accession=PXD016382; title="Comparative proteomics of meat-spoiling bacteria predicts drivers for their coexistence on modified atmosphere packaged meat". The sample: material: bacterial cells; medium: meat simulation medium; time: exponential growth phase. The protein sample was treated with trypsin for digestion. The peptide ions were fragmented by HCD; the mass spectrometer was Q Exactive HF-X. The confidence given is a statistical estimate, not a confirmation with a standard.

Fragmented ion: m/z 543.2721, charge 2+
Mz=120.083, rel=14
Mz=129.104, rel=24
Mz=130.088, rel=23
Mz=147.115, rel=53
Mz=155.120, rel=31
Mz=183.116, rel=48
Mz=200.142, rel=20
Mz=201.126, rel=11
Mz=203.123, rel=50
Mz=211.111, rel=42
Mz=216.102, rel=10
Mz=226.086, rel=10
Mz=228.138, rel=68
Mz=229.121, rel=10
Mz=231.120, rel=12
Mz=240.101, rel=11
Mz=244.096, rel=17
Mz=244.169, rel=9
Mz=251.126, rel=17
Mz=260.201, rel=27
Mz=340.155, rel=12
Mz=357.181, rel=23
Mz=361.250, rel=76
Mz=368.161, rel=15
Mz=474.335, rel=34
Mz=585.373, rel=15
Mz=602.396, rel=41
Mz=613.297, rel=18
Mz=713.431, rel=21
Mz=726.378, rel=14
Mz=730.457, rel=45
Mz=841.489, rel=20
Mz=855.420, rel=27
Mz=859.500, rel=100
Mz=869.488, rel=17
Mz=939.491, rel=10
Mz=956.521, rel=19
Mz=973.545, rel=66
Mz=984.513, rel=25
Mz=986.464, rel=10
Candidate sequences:
#1 VMELSYSEK - 99%
Molecular formula: C47H76N10O17S
Calculated mass: 1084.5111 Da
Precursor neutral mass: 1084.530 Da
Order not shown by the fragments: S5-E8
Annotated peaks: 129.104 y1-H2O | 130.088 y1-NH3 | 147.115 y1 | 203.123 a2 | 231.120 b2 | 613.297 y5 | 726.378 y6 | 855.420 y7 | 986.464 y8
Likely co-fragmented peptide: LNEQQITLK, charge 2, m/z 543.82; its peaks: 228.138 b2 | 260.201 y2 | 357.181 b3 | 361.250 y3 | 474.335 y4 | 602.396 y5 | 730.457 y6 | 859.500 y7 | 973.545 y8